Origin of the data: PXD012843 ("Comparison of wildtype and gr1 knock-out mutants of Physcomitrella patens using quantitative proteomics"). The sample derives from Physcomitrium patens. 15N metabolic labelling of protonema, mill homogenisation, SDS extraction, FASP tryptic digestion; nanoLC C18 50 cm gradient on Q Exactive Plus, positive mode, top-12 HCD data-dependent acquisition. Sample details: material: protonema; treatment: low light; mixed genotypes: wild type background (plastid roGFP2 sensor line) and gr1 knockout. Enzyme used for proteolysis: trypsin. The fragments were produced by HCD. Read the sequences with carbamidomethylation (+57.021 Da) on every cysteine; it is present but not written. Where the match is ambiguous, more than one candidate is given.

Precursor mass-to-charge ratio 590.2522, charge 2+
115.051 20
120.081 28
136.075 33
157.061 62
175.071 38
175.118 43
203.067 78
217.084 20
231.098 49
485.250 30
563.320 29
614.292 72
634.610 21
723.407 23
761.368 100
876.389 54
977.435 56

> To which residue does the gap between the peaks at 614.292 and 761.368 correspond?
The step is 147.076; phenylalanine (F) has residue mass 147.068 and matches it.

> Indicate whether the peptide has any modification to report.
No.

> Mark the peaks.
y5 (761.368) | b2 (203.067) | y4 (614.292) | y7 (977.435) | y6 (876.389) | y1 (175.118) | a2 (175.071) | Imm-Y (136.075) | y3 (485.250) | Imm-F (120.081)

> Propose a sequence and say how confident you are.
SDTDFEFYR
Confidence: high

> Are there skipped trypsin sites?
The peptide contains none.